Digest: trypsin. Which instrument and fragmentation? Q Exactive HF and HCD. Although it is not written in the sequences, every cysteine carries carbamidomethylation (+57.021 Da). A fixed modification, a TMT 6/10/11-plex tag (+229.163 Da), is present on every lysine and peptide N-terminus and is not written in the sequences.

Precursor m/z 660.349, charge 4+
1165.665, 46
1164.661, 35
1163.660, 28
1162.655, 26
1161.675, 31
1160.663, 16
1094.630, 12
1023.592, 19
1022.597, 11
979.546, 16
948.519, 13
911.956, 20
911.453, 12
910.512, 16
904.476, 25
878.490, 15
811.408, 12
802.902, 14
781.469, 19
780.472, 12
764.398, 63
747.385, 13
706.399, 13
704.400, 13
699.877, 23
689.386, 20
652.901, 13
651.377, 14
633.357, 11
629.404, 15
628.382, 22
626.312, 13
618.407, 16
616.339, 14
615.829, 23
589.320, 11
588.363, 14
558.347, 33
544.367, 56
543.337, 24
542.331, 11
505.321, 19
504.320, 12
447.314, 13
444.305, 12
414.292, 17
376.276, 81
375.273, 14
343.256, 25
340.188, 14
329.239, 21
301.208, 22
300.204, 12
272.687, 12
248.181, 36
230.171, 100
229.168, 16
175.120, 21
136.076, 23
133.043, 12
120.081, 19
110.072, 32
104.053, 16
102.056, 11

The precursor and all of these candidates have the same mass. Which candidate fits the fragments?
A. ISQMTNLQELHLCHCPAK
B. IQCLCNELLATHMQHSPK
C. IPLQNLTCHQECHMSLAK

A, peptide ISQMTNLQELHLCHCPAK.

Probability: 0.99
Marked peaks:
mz,ion
376.276,y1
447.314,y2
544.367,y3
272.687,y3 2+
704.400,y4
626.312,y8 2+
747.385,y10 2+
811.408,y11 2+
343.256,b1
558.347,b3
689.386,b4
904.476,b6
802.902,y11-NH3 2+
102.056,E immonium
104.053,M immonium
110.072,H immonium
133.043,C(cam) immonium
230.171,intact tag